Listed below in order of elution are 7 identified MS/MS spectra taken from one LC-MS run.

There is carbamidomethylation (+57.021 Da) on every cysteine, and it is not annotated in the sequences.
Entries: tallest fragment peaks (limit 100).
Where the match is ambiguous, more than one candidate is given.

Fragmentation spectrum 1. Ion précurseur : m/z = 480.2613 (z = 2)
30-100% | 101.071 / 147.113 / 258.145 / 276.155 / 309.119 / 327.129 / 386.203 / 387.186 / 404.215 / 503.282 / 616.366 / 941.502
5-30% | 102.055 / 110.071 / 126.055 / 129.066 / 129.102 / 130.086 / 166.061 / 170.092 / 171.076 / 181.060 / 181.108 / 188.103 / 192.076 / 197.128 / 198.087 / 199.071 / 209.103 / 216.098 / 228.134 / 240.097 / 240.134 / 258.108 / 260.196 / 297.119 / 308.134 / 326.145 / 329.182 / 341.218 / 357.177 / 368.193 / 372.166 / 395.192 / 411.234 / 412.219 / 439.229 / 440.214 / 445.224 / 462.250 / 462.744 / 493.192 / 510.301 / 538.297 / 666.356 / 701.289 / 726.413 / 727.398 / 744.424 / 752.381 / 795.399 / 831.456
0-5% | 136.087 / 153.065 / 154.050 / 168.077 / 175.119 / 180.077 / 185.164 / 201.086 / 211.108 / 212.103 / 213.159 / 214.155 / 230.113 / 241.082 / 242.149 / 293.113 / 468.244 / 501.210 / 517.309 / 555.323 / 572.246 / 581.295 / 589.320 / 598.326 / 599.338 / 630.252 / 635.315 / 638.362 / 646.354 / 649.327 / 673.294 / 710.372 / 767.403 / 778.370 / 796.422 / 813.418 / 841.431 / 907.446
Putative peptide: QSQLVQEK (99%)
Modifications: none
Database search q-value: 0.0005
Order taken from the database: none
What each peak is:
101.071 a1+
102.055 E immonium
129.102 y1-H2O+
130.086 y1-NH3+
147.113 y1+
185.164 int(LV-CO)
188.103 a2+
198.087 b2-H2O+
199.071 b2-NH3+
213.159 int(LV)
214.155 int(QL-CO)
216.098 b2+
228.134 int(VQ)
230.113 int(QE-CO)
240.097 int(QE-H2O)
242.149 int(QL)
258.108 int(QE)
258.145 y2-H2O+
276.155 y2+
326.145 b3-H2O+
327.129 b3-NH3+
329.182 int(SQL)
341.218 int(QLV)
357.177 int(VQE)
386.203 y3-H2O+
387.186 y3-NH3+
404.215 y3+
439.229 b4-H2O+
440.214 b4-NH3+
503.282 y4+
538.297 b5-H2O+
599.338 y5-NH3+
616.366 y5+
666.356 b6-H2O+
726.413 y6-H2O+
727.398 y6-NH3+
744.424 y6+
795.399 b7-H2O+
831.456 y7+

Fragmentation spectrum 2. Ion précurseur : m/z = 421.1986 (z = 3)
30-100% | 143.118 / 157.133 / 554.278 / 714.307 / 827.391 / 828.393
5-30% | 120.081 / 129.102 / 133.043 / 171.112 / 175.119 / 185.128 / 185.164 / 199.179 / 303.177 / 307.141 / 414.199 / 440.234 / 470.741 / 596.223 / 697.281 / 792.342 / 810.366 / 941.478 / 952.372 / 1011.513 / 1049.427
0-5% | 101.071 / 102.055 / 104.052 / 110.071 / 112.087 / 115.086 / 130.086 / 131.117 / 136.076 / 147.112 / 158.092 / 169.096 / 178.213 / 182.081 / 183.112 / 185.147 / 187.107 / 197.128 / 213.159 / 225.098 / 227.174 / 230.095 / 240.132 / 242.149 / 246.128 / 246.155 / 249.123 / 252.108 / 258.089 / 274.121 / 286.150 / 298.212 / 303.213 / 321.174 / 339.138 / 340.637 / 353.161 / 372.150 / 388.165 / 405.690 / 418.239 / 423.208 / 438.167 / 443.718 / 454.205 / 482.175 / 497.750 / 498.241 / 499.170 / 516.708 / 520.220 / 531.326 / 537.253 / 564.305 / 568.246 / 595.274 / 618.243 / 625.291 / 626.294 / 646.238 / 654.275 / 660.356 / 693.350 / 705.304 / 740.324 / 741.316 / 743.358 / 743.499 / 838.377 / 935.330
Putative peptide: VLPCSHNFCK (90%)
Modifications: only the fixed ones
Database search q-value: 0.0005
Order taken from the database: V1-L2
What each peak is:
110.071 H immonium
120.081 F immonium
129.102 y1-H2O+
130.086 y1-NH3+
133.043 C(cam) immonium
147.112 y1+
185.164 a2+
213.159 b2+
307.141 y2+
353.161 y5++
388.165 y6-NH3++
454.205 y3+
516.708 y8-NH3++
568.246 y4+
705.304 y5+
792.342 y6+
952.372 y7+
1049.427 y8+

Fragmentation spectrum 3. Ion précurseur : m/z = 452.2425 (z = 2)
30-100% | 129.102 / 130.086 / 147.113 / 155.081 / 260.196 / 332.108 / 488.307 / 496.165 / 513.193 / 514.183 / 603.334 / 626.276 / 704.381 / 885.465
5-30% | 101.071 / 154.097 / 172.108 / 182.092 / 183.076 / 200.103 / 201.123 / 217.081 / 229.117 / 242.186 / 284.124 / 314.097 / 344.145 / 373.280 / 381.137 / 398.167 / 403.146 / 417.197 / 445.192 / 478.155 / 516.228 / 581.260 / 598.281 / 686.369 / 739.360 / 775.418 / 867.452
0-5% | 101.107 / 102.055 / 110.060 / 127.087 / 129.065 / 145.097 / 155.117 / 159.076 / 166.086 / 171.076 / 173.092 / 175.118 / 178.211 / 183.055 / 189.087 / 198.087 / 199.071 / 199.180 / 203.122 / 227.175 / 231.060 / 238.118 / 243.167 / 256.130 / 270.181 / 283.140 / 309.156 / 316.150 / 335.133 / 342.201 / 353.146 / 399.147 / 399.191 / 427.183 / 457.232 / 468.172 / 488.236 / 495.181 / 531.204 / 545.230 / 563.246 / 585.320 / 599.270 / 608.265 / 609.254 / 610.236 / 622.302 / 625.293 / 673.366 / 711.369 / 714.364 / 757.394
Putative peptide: QATDDIIK (99%)
Modifications: none
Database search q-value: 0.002
Order taken from the database: none
What each peak is:
101.071 a1+
101.107 K immonium
129.102 y1-H2O+
130.086 y1-NH3+
145.097 int(AT-CO)
147.113 y1+
155.081 int(AT-H2O)
172.108 a2+
173.092 int(AT)
182.092 b2-H2O+
183.076 b2-NH3+
189.087 int(TD-CO)
199.071 int(TD-H2O)
199.180 int(II-CO)
200.103 b2+
201.123 int(DI-CO)
217.081 int(TD)
227.175 int(II)
229.117 int(DI)
231.060 int(DD)
242.186 y2-H2O+
243.167 y2-NH3+
260.196 y2+
283.140 b3-H2O+
284.124 b3-NH3+
314.097 int(TDD-H2O)
332.108 int(TDD)
342.201 int(DII)
344.145 int(DDI)
373.280 y3+
398.167 b4-H2O+
399.147 b4-NH3+
403.146 int(ATDD)
445.192 int(TDDI)
457.232 int(DDII)
488.307 y4+
513.193 b5-H2O+
531.204 b5+
585.320 y5-H2O+
603.334 y5+
626.276 b6-H2O+
686.369 y6-H2O+
704.381 y6+
739.360 b7-H2O+
775.418 y7+

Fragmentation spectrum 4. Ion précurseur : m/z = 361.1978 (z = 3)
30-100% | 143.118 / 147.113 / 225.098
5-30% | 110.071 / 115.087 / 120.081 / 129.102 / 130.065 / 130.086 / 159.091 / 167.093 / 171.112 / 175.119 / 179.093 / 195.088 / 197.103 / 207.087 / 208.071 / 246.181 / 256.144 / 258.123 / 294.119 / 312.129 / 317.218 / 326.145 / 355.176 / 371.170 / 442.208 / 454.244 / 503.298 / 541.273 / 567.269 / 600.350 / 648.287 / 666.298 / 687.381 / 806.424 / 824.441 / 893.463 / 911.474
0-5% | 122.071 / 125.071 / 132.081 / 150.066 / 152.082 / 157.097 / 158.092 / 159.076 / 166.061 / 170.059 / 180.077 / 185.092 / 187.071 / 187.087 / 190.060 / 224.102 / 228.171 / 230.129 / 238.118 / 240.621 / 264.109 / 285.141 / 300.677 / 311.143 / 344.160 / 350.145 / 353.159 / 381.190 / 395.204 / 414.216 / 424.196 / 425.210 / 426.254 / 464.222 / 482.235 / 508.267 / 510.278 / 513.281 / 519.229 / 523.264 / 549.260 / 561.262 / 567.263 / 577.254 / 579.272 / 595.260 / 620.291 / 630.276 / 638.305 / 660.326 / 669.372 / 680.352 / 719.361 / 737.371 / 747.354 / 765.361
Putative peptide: GLSHSPWAVK (99%)
Modifications: none
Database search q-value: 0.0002
Order taken from the database: G1-L2
What each peak is:
110.071 H immonium
129.102 y1-H2O+
130.086 y1-NH3+
143.118 a2+
147.113 y1+
157.097 int(SP-CO)
159.091 W immonium
171.112 b2+
185.092 int(SP)
197.103 int(SH-CO)
207.087 int(SH-H2O)
225.098 int(SH)
228.171 y2-H2O+
230.129 int(WA-CO)
246.181 y2+
258.123 int(WA)
294.119 int(SHS-H2O)
300.677 y5++
312.129 int(SHS)
317.218 y3+
353.159 int(SPW-H2O)
355.176 int(PWA)
371.170 int(SPW)
395.204 b4+
425.210 int(LSHS)
442.208 int(SPWA)
454.244 a5+
464.222 b5-H2O+
482.235 b5+
503.298 y4+
600.350 y5+
669.372 y6-H2O+
687.381 y6+
737.371 a7+
747.354 b7-H2O+
765.361 b7+
806.424 y7-H2O+
824.441 y7+
893.463 y8-H2O+
911.474 y8+

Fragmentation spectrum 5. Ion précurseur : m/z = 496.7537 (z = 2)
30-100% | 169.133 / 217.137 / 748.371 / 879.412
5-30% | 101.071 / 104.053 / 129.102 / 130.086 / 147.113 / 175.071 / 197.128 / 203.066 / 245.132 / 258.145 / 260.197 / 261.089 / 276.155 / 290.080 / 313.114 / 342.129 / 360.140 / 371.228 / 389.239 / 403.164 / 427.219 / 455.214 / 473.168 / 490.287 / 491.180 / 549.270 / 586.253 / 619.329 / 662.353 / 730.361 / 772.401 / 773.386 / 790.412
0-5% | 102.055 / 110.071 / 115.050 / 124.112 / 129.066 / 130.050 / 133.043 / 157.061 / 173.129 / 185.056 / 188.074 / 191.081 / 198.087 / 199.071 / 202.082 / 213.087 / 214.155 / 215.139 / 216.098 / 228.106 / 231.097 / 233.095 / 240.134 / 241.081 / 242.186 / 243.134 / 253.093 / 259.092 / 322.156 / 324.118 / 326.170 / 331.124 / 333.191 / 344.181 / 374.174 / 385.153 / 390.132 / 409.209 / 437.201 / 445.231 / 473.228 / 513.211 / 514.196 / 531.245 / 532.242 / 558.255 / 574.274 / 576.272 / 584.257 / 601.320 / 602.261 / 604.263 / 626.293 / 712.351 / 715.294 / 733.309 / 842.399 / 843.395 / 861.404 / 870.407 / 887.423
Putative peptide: MIETEELK (90%)
Modifications: none
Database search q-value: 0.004
Order taken from the database: M1-I2, T4-E5
What each peak is:
102.055 E immonium
104.053 M immonium
129.102 y1-H2O+
130.086 y1-NH3+
147.113 y1+
217.137 a2+
242.186 y2-H2O+
245.132 b2+
260.197 y2+
326.170 int(IET-H2O)
342.129 int(ETE-H2O)
344.181 int(IET)
360.140 int(ETE)
371.228 y3-H2O+
374.174 b3+
389.239 y3+
576.272 a5+
586.253 b5-H2O+
601.320 y5-H2O+
604.263 b5+
619.329 y5+
715.294 b6-H2O+
730.361 y6-H2O+
733.309 b6+
748.371 y6+

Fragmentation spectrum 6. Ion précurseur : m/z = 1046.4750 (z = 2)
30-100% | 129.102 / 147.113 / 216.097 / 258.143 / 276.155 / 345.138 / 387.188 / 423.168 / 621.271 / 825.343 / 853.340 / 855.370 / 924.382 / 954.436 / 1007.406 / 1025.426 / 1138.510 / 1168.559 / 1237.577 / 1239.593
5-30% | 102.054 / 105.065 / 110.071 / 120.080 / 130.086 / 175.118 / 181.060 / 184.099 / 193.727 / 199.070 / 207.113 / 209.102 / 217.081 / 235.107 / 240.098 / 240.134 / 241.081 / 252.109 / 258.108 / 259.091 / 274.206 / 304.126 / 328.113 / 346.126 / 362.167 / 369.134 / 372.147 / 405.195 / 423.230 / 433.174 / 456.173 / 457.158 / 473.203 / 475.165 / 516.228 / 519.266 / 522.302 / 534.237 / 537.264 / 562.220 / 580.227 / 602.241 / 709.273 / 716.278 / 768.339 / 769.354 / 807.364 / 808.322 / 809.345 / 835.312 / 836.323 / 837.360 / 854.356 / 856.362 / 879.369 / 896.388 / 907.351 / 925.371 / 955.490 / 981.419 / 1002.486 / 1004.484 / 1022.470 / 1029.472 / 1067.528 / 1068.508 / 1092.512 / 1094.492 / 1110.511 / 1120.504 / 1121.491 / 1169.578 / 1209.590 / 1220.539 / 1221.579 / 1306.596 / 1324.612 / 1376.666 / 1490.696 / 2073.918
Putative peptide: SQEQENHATLVSFSEEEK (99%)
Modifications: none
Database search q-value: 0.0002
Order taken from the database: S1-Q2
What each peak is:
102.054 E immonium
110.071 H immonium
120.080 F immonium
129.102 y1-H2O+
130.086 y1-NH3+
147.113 y1+
199.070 b2-NH3+
207.113 int(SF-CO)
209.102 int(HA)
216.097 b2+
217.081 int(SE)
235.107 int(SF)
240.098 int(QE-H2O)
241.081 int(EE-H2O)
252.109 int(NH)
258.108 int(QE)
258.143 y2-H2O+
259.091 int(EE)
276.155 y2+
328.113 b3-NH3+
345.138 b3+
346.126 int(SEE)
372.147 int(QEN)
387.188 y3-H2O+
405.195 y3+
456.173 b4-NH3+
473.203 b4+
475.165 int(SEEE)
516.228 y4-H2O+
534.237 y4+
602.241 b5+
621.271 y5+
716.278 b6+
768.339 y6+
825.343 a7+
836.323 b7-NH3+
837.360 y7-H2O+
853.340 b7+
855.370 y7+
896.388 a8+
907.351 b8-NH3+
924.382 b8+
954.436 y8+
1007.406 b9-H2O+
1025.426 b9+
1067.528 y9+
1110.511 a10+
1120.504 b10-H2O+
1121.491 b10-NH3+
1138.510 b10+
1168.559 y10+
1209.590 a11+
1220.539 b11-NH3+
1221.579 y11-H2O+
1237.577 b11+
1239.593 y11+
1306.596 b12-H2O+
1324.612 b12+
1376.666 y12+
1490.696 y13+

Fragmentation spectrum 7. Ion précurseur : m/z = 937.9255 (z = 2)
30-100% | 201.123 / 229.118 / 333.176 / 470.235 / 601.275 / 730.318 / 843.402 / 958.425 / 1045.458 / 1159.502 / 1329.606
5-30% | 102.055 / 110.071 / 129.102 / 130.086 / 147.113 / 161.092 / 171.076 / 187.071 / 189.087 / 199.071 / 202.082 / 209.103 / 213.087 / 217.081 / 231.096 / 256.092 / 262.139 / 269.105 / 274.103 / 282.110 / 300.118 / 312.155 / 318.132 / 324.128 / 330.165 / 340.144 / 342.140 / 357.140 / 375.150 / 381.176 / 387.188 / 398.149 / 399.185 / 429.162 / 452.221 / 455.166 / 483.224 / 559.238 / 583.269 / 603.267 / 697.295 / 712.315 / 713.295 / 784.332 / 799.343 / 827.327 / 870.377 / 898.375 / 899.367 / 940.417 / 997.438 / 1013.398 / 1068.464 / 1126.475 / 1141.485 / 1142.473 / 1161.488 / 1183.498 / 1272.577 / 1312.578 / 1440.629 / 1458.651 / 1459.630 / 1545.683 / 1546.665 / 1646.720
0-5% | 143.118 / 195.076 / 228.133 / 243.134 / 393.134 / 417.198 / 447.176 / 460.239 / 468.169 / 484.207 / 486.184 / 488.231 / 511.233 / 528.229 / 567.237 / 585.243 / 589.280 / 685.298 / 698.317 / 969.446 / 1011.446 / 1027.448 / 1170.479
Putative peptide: VETSEGLNSDLEMHADK (99%)
Modifications: none
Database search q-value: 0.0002
Order taken from the database: V1-E2
What each peak is:
102.055 E immonium
110.071 H immonium
129.102 y1-H2O+
130.086 y1-NH3+
147.113 y1+
161.092 int(TS-CO)
171.076 int(TS-H2O)
187.071 int(EG)
189.087 int(TS)
199.071 int(SE-H2O)
201.123 a2+
202.082 int(NS)
209.103 int(HA)
213.087 int(ET-H2O)
217.081 int(SE)
228.133 int(LN)
229.118 b2+
231.096 int(ET)
243.134 int(LE)
256.092 int(SEG-H2O)
262.139 y2+
269.105 int(MH)
274.103 int(SEG)
312.155 b3-H2O+
324.128 int(HAD)
330.165 b3+
333.176 y3+
340.144 int(MHA)
375.150 int(TSEG)
387.188 int(SEGL)
398.149 int(EMH)
399.185 b4-H2O+
417.198 b4+
452.221 y4-H2O+
470.235 y4+
511.233 int(LEMH)
528.229 b5-H2O+
583.269 y5-H2O+
601.275 y5+
603.267 b6+
713.295 y6-NH3+
730.318 y6+
843.402 y7+
940.417 y8-H2O+
958.425 y8+
1027.448 y9-H2O+
1045.458 y9+
1141.485 y10-H2O+
1142.473 y10-NH3+
1159.502 y10+
1272.577 y11+
1312.578 y12-NH3+
1329.606 y12+
1440.629 y13-H2O+
1458.651 y13+
1545.683 y14+
1646.720 y15+

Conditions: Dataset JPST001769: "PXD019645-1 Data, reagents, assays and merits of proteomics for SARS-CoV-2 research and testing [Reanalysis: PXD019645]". The sample was digested using trypsin. Source instrument: Orbitrap Fusion Lumos.